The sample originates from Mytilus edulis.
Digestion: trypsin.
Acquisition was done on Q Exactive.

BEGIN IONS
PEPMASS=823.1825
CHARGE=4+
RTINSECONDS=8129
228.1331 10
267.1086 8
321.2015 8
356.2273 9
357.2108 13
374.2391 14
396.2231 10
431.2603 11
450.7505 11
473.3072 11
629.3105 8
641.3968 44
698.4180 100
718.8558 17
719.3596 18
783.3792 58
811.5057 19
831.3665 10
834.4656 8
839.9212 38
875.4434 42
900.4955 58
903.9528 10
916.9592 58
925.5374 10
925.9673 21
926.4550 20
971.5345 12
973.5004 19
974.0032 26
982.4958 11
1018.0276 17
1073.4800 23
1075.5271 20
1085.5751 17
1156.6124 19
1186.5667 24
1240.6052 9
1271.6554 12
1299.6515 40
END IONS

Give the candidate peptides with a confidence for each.
STDRNEQIELLHELATIADTNNLGPAVQVK
Conf.: 0.99
Could also be: none

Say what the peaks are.
* 698.4180 = y7
* 783.3792 = b13++
* 916.9592 = b16-H2O++
* 641.3968 = y6
* 875.4434 = b15++
* 1299.6515 = b11
* 839.9212 = b14++
* 974.0032 = b17-NH3++
* 1186.5667 = b10
* 1073.4800 = b9
* 925.9673 = b16++
* 1075.5271 = b19++
* 811.5057 = y8
* 973.5004 = b17-H2O++
* 719.3596 = b12++ M+1
* 718.8558 = b12++
* 1018.0276 = b18++
* 374.2391 = y3
* 357.2108 = y3-NH3
* 1271.6554 = a11
* 982.4958 = b17++
* 473.3072 = y4
* 925.5374 = y9
* 831.3665 = b7
* 228.1331 = int NL
* 396.2231 = int PAVQ
* 356.2273 = y3-H2O
* 267.1086 = int HE
* 321.2015 = y6++

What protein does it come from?
Eukaryotic translation initiation factor 3 subunit C (MEDL_54855, A0A8S3UKB2), residues 255 to 284; it is shared, with other genes numbering 1.